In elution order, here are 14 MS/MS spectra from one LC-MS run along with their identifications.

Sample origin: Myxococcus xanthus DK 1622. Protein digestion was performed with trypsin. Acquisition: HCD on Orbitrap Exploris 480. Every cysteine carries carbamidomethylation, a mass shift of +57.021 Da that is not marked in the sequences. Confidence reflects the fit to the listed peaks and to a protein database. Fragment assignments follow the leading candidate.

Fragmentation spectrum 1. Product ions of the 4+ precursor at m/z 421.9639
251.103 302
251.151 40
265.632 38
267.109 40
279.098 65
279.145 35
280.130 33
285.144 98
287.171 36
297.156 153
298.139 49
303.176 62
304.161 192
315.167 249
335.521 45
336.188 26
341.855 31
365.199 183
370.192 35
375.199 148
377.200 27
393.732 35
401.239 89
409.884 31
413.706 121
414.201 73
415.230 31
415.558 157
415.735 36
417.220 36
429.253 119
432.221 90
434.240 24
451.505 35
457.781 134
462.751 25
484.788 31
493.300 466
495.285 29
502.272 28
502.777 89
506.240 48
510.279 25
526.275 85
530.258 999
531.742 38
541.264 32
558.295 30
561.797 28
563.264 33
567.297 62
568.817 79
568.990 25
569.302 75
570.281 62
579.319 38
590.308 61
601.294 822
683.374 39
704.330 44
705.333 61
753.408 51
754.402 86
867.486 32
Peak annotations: 304.161 = y2 +ER; 375.199 = y3 +A; 506.240 = y4 +M; 563.264 = y5 +G; 526.275 = b9^2+; 561.797 = b10^2+ +A; 590.308 = b11^2+ +G
Hits: {"VLHHDLHAQAGMAER": 0.90}
Calculated monoisotopic mass: 1683.8264 Da | Mass error: +0.1 ppm

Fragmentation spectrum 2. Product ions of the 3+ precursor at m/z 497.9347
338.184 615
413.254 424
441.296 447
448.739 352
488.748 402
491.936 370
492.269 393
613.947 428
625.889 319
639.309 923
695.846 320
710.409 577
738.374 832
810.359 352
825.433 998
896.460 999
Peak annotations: 338.184 = y2 +YR; 639.309 = y5 +TAE; 738.374 = y6 +V; 441.296 = b4; 491.936 = p-18^3+; 492.269 = p-17^3+
Hits: {"RVGKPSEVTAEYR": 0.90}
Calculated monoisotopic mass: 1490.7841 Da | Mass error: -1.3 ppm

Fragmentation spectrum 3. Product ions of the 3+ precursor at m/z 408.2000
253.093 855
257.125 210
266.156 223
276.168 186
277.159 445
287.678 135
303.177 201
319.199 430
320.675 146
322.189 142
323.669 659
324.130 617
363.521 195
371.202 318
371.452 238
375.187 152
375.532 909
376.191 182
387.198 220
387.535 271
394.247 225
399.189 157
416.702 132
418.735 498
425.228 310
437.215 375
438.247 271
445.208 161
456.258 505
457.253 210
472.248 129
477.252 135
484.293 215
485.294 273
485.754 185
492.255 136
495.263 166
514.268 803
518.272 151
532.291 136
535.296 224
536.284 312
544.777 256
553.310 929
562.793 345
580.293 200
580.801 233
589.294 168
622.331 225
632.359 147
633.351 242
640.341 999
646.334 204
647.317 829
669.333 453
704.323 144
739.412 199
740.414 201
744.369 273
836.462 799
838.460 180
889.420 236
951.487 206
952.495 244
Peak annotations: 669.333 = y6; 416.702 = y7^2+ +Y; 889.420 = y8 +G; 445.208 = y8^2+
Hits: {"GYIGYGQEHAK": 0.90}
Calculated monoisotopic mass: 1221.5778 Da | Mass error: +0.3 ppm
Probable co-eluting peptide: GAQVIAHDPVSPHTAK (4+, m/z 407.72): 257.125 = b3; 319.199 = y3; 456.258 = y4; 553.310 = y5; 640.341 = y6; 739.412 = y7; 836.462 = y8; 951.487 = y9

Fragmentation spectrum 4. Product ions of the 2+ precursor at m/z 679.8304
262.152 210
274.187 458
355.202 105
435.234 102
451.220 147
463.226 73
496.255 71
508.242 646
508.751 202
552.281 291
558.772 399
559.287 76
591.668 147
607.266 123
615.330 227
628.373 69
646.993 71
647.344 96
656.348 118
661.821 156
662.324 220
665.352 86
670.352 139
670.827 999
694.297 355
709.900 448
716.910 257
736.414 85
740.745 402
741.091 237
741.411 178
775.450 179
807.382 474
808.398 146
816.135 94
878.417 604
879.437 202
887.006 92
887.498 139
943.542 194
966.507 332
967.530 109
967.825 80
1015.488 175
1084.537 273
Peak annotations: 262.152 = y2 +SR; 607.266 = y5 +SEE; 694.297 = y6 +S; 807.382 = y7 +L; 878.417 = y8 +A; 1015.488 = y9 +H; 508.242 = y9^2+; 558.772 = y10^2+ +T; 552.281 = b5; 665.352 = b6 +L; 463.226 = b4-18; 647.344 = b6-18; 670.827 = p-18^2+
Hits: {"ELTHALSSEESR": 0.99}
Calculated monoisotopic mass: 1357.6474 Da | Mass error: -0.8 ppm

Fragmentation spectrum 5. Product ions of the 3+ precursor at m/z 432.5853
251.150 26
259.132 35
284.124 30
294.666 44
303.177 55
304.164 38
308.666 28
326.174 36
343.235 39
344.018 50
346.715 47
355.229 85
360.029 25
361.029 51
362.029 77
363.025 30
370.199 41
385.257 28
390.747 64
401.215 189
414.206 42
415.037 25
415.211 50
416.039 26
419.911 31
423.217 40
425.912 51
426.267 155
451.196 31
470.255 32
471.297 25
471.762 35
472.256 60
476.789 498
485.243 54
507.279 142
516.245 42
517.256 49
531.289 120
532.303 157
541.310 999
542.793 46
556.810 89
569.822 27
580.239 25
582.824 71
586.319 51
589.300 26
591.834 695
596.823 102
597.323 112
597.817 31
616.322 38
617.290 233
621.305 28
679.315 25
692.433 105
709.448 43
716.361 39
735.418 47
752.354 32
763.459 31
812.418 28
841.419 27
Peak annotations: 385.257 = y3 +PLR; 709.448 = y6 +PAR; 355.229 = y6^2+; 390.747 = y7^2+ +A; 426.267 = y8^2+ +A; 476.789 = y9^2+ +T; 541.310 = y10^2+ +E; 591.834 = y11^2+ +T; 346.715 = y6-17^2+; 763.459 = y7-17; 532.303 = y10-18^2+; 582.824 = y11-18^2+; 326.174 = b3-18
Hits: {"LTETAAPARPLR": 0.99}
Calculated monoisotopic mass: 1294.7357 Da | Mass error: -1.3 ppm

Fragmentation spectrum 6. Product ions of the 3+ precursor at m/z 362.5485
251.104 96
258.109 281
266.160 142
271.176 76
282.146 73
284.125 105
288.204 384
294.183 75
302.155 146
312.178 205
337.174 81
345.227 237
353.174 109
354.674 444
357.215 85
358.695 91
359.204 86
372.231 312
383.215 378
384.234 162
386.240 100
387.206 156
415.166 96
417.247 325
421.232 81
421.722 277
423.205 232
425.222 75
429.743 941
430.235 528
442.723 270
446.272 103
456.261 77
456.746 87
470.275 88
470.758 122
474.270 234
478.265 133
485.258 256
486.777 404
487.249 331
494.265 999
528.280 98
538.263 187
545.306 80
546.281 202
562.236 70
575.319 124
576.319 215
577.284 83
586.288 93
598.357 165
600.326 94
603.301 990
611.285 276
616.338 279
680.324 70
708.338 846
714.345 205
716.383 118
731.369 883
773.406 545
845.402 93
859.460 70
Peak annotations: 288.204 = y2 +LR; 417.247 = y3 +E; 545.306 = y4 +Q; 616.338 = y5 +A; 731.369 = y6 +D; 859.460 = y7 +K; 430.235 = y7^2+; 486.777 = y8^2+ +L; 456.261 = b8^2+; 271.176 = y2-17; 528.280 = y4-17; 714.345 = y6-17; 421.232 = y7-18^2+; 421.722 = y7-17^2+; 478.265 = y8-17^2+; 357.215 = internal LKD
Hits: {"LLKDAQELR": 0.99}
Calculated monoisotopic mass: 1084.6241 Da | Mass error: -0.4 ppm
Probable co-eluting peptide: IKHPGEMFK (3+, m/z 362.86): 294.183 = y2; 425.222 = y3; 611.285 = y5; 708.338 = y6; 845.402 = y7

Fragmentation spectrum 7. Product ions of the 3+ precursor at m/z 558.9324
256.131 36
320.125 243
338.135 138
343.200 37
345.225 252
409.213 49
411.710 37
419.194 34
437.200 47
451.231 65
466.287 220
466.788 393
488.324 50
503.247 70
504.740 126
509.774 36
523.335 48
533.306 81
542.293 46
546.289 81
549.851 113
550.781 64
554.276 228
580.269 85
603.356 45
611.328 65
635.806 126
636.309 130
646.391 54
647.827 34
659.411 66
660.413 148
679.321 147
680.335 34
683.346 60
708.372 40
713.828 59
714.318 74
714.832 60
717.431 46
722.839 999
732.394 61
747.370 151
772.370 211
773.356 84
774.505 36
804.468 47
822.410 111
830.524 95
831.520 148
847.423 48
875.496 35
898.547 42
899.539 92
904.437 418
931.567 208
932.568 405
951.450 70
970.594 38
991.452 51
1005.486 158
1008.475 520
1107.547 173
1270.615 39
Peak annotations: 451.231 = y3 +FER; 580.269 = y4 +E; 708.372 = y5 +K; 822.410 = y6 +N; 411.710 = y6^2+; 951.450 = y7 +E; 1008.475 = y8 +G; 504.740 = y8^2+; 1107.547 = y9 +V; 554.276 = y9^2+; 1270.615 = y10 +Y; 635.806 = y10^2+; 679.321 = y11^2+ +S; 722.839 = y12^2+ +S; 772.370 = y13^2+ +V; 991.452 = y8-17; 713.828 = y12-18^2+; 714.318 = y12-17^2+; 320.125 = internal SSY-18; 338.135 = internal SSY; 437.200 = internal VSSY; 636.309 = y10^2+ isotope
Hits: {"MVSSYVGENKEFER": 0.99}
Calculated monoisotopic mass: 1673.7719 Da | Mass error: +2.1 ppm
Probable co-eluting peptide: ENASAIITGSR (2+, m/z 559.80): 533.306 = y5; 646.391 = y6; 717.431 = y7; 875.496 = y9

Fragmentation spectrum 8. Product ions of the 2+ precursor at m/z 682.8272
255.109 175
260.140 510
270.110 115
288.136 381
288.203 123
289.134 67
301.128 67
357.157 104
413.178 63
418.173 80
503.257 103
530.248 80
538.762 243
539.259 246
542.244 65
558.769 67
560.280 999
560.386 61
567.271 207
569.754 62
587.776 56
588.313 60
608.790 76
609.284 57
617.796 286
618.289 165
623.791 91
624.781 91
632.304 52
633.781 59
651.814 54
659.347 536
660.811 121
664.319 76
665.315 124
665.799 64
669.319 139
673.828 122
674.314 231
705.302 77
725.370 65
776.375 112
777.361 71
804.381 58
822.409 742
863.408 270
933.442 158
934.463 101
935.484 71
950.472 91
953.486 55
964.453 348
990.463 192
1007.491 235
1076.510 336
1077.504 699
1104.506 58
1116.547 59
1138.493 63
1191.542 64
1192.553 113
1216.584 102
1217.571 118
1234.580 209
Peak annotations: 776.375 = y7; 863.408 = y8 +S; 964.453 = y9 +T; 1192.553 = y11 +DL; 587.776 = y11-18^2+; 270.110 = b3-18; 673.828 = p-18^2+; 674.314 = p-17^2+
Hits: {"ATDLTSGNMEAVR": 0.90}
Calculated monoisotopic mass: 1363.6402 Da | Mass error: -0.2 ppm

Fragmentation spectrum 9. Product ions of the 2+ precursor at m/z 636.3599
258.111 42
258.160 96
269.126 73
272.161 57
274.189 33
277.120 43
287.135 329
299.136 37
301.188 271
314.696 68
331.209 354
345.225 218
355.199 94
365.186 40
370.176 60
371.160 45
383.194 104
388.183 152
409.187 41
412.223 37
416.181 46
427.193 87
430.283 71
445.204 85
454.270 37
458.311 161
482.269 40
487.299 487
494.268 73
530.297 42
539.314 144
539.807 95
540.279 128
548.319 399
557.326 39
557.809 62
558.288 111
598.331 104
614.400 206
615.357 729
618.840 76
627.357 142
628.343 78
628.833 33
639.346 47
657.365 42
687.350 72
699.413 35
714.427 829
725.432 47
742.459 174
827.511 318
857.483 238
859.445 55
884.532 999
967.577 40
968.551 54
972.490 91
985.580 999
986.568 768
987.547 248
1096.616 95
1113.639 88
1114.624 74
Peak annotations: 274.189 = y2 +VR; 331.209 = y3 +G; 487.299 = y5 +GV; 615.357 = y6 +Q; 714.427 = y7 +V; 827.511 = y8 +L; 884.532 = y9 +G; 985.580 = y10 +T; 1113.639 = y11 +Q; 557.326 = y11^2+; 287.135 = b3 +SAQ; 388.183 = b4 +T; 445.204 = b5 +G; 558.288 = b6 +L; 598.331 = y6-17; 967.577 = y10-18; 968.551 = y10-17; 1096.616 = y11-17; 548.319 = y11-18^2+; 269.126 = b3-18; 370.176 = b4-18; 371.160 = b4-17; 427.193 = b5-18; 540.279 = b6-18; 639.346 = b7-18; 530.297 = a6; 627.357 = p-18^2+; 272.161 = internal TGL
Hits: {"SAQTGLVQGVGVR": 0.99}
Calculated monoisotopic mass: 1270.6993 Da | Mass error: +4.6 ppm
Probable co-eluting peptide: TGQEDQGVIGLR (2+, m/z 636.83): 345.225 = y3; 416.181 = b4; 458.311 = y4; 614.400 = y6; 742.459 = y7; 857.483 = y8

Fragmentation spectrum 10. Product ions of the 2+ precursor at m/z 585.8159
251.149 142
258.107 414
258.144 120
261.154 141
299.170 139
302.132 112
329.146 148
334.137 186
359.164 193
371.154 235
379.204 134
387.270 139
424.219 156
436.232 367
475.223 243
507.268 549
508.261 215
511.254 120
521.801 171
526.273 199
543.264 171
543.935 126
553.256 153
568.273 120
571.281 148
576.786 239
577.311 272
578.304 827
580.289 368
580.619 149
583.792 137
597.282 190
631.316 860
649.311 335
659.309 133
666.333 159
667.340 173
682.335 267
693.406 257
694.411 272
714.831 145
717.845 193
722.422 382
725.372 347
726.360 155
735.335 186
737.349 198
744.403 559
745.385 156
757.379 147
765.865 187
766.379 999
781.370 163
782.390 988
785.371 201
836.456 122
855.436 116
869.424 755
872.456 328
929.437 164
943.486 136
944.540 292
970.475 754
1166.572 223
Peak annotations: 475.223 = y5; 631.316 = y7 +GV; 744.403 = y8 +L; 872.456 = y9 +Q; 943.486 = y10 +A; 299.170 = b4; 855.436 = y9-17; 577.311 = p-17^2+
Hits: {"GGLAQLGVGAGDR": 0.90}
Calculated monoisotopic mass: 1169.6153 Da | Mass error: +1.7 ppm
Probable co-eluting peptide: AGEAMMDGSANPHDILK (3+, m/z 586.27): 258.107 = b3; 329.146 = b4; 722.422 = y6; 836.456 = y7; 1166.572 = y11

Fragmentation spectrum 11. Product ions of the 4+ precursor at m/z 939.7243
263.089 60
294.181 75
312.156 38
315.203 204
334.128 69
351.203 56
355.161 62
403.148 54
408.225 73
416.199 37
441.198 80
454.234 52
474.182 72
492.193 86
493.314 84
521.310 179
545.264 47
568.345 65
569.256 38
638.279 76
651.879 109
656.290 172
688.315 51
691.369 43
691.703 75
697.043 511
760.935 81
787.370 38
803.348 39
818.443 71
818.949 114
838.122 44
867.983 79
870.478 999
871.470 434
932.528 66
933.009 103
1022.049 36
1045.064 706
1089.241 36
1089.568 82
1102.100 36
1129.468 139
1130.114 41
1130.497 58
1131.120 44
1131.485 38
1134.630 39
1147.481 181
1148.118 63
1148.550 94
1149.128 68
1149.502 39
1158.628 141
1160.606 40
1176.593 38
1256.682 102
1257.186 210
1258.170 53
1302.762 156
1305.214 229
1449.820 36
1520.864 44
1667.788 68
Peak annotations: 315.203 = y3 +PAK; 568.345 = y6 +GPV; 1302.762 = y13; 651.879 = y13^2+; 1449.820 = y14 +F; 1520.864 = y15 +A; 760.935 = y15^2+; 818.443 = y16^2+ +D; 867.983 = y17^2+ +V; 1045.064 = y20^2+ +PQE; 697.043 = y20^3+; 1130.114 = y22^2+ +GL; 1158.628 = y23^2+ +G; 1256.682 = y25^2+ +PV; 838.122 = y25^3+; 1305.214 = y26^2+ +P; 870.478 = y26^3+; 263.089 = b2 +MM; 334.128 = b3 +A; 492.193 = b5 +SA; 688.315 = b7 +PV; 803.348 = b8 +D; 1147.481 = b11 +ESQ; 1667.788 = b17; 932.528 = y9-18; 403.148 = b4-18; 474.182 = b5-18; 1129.468 = b11-18; 294.181 = internal PPV; 312.156 = internal PVD; 351.203 = internal PPVG; 355.161 = internal PQE; 408.225 = internal PPVGG; 441.198 = internal PVDE; 454.234 = internal PQEV; 521.310 = internal PPVGGL; 569.256 = internal PQEVD; 656.290 = internal PVDESQ; 818.949 = y16^2+ isotope; 1257.186 = y25^2+ isotope
Hits: {"MMASAPVDESQPPVGGLPQEVDAFPAALRPEGPVPAK": 0.90}
Calculated monoisotopic mass: 3754.8699 Da | Mass error: -0.5 ppm

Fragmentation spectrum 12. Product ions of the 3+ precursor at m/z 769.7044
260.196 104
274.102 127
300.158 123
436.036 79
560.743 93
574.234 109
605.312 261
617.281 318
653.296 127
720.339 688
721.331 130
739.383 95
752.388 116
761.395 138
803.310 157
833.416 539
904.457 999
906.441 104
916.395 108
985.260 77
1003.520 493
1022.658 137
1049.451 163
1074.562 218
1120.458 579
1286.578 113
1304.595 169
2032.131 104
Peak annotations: 260.196 = y2 +IK; 605.312 = y5 +CGQ; 720.339 = y6 +D; 833.416 = y7 +L; 904.457 = y8 +A; 1003.520 = y9 +V; 1074.562 = y10 +A; 274.102 = b3 +SGE; 1120.458 = b11; 1304.595 = b13 +LA; 803.310 = b8-18; 916.395 = b9-18; 1286.578 = b13-18; 300.158 = internal IAD
Hits: {"SGETEDTTIADLAVALDCGQIK": 0.90}
Calculated monoisotopic mass: 2306.0948 Da | Mass error: -1.5 ppm

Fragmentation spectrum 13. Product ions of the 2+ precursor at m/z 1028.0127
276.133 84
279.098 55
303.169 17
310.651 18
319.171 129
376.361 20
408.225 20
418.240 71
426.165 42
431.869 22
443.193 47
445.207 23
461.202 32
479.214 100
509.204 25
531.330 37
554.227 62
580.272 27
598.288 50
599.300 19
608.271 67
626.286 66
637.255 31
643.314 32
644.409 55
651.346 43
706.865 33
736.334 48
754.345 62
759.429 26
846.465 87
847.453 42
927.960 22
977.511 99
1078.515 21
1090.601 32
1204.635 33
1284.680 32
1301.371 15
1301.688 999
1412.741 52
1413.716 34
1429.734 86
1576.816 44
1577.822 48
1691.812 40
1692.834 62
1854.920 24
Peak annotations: 319.171 = y3 +SGR; 418.240 = y4 +V; 531.330 = y5 +L; 644.409 = y6 +L; 759.429 = y7 +D; 846.465 = y8 +S; 977.511 = y9 +M; 1090.601 = y10 +L; 1204.635 = y11 +N; 1301.688 = y12 +P; 651.346 = y12^2+; 1429.734 = y13 +Q; 1576.816 = y14 +F; 1691.812 = y15 +D; 1854.920 = y16 +Y; 927.960 = y16^2+; 479.214 = b4; 626.286 = b5 +F; 754.345 = b6 +Q; 1078.515 = b9 +PNL; 1284.680 = y12-17; 1412.741 = y13-17; 706.865 = y13-17^2+; 461.202 = b4-18; 608.271 = b5-18; 736.334 = b6-18; 598.288 = a5; 276.133 = internal FQ; 279.098 = internal YD; 426.165 = internal YDF; 554.227 = internal YDFQ; 1577.822 = y14 isotope
Hits: {"TVYDFQPNLMSDLLVSGR": 0.99}
Calculated monoisotopic mass: 2054.0143 Da | Mass error: -1.7 ppm

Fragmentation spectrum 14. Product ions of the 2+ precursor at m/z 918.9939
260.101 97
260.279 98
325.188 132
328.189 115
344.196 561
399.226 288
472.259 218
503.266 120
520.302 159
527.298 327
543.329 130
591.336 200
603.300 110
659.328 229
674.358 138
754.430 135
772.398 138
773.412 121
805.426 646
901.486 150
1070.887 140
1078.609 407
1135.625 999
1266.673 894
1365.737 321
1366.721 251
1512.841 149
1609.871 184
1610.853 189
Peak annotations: 527.298 = y4; 754.430 = y7 +GGL; 1078.609 = y10 +PLN; 1135.625 = y11 +G; 1266.673 = y12 +M; 1365.737 = y13 +V; 1609.871 = y15 +PF; 805.426 = y15^2+; 325.188 = b4; 472.259 = b5 +F; 344.196 = internal VPF
Hits: {"AGVPFVMGPLNGGLPWPK": 0.90}
Calculated monoisotopic mass: 1835.9756 Da | Mass error: -1.3 ppm